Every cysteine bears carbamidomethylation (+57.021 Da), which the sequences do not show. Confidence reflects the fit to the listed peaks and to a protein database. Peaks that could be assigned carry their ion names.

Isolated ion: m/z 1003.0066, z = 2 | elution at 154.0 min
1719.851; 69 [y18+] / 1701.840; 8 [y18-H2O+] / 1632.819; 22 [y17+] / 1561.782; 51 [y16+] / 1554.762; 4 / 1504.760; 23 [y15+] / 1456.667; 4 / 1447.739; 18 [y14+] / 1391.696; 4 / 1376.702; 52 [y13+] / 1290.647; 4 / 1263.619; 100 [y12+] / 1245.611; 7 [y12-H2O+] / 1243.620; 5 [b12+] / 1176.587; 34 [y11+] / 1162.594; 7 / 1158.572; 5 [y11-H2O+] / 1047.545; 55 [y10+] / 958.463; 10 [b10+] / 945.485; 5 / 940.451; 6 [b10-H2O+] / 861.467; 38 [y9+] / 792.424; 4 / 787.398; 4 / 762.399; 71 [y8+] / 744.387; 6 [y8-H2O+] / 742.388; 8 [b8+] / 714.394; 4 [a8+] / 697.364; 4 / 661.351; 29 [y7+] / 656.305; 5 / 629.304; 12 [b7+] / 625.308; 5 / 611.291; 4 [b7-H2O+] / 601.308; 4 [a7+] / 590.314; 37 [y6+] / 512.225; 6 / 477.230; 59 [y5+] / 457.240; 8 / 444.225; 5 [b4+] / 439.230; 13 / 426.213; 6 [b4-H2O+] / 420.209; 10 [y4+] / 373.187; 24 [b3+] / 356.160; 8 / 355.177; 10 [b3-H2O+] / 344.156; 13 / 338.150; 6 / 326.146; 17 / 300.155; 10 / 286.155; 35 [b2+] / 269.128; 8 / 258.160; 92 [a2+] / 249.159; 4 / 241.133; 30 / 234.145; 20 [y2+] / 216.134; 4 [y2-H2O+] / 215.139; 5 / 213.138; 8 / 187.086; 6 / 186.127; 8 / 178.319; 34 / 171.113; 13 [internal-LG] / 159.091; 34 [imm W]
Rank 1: WVSAGGALSEWVTALGGESK [99%]
Modified residues: none; Elemental formula: C90H137N23O29; Calculated monoisotopic mass: 2003.9953 Da; Error: +1.7 ppm; Explained intensity: 81%; Cleavages seen: 16 of 19; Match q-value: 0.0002; Residues whose order the peaks leave open: W1-V2, G17-E18, S19-K20

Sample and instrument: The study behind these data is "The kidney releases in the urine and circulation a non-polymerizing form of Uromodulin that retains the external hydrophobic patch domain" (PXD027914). Sample details: organism: Homo sapiens; method: Orbitrap Fusion Lumos, trypsin digest, EThcD. The proteins underwent trypsin digestion. The fragmentation method was HCD.